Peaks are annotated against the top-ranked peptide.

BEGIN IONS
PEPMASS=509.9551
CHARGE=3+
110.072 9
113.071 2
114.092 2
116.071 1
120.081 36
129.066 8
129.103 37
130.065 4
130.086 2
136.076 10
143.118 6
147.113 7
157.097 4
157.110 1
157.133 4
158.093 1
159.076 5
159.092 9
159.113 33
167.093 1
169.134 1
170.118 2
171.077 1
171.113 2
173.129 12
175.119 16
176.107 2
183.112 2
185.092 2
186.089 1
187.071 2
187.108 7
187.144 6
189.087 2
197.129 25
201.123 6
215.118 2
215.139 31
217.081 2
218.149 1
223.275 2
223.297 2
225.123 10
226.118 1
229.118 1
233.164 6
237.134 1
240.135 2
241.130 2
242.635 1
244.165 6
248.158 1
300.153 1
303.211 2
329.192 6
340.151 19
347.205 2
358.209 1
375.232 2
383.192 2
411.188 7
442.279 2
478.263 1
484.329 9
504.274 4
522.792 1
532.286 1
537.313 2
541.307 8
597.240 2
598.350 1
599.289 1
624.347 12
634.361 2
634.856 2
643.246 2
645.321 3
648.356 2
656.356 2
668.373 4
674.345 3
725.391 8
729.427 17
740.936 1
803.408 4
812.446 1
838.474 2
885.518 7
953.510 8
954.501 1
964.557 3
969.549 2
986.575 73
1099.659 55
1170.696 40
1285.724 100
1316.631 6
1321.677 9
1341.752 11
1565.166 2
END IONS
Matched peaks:
- y1 +K, 147.113
- y2 +R, 303.211
- y4 +AY, 537.313
- y5 +S, 624.347
- y6 +T, 725.391
- y7 +I, 838.474
- y8 +D, 953.510
- y9 2+ +K, 541.307
- y11 +FL, 1341.752
- b2 +SV, 187.108
- y1-H2O, 129.103
- y1-NH3, 130.086
- b10-H2O 2+, 522.792
- a2, 159.113
- prec-NH3 3+, 504.274
- imm. F, 120.081
- imm. Y, 136.076
First choice: SVFLKDITSAYRK
Probability: 99%
Competing matches: none
Share of listed intensity explained: 24%
Backbone bonds with an ion: 9 of 12
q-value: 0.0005

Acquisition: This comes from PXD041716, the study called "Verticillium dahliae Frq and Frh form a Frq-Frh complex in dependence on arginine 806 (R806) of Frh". Source species: Verticillium dahliae JR2. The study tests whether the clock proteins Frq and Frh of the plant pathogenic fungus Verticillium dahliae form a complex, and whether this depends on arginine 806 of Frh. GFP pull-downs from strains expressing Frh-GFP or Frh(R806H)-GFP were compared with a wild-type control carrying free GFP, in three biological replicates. Proteins were subjected to digestion with trypsin. Note that the instrument was Q Exactive HF. The peak lists were processed by MaxQuant, which moves fragments of known charge to their 1+ m/z.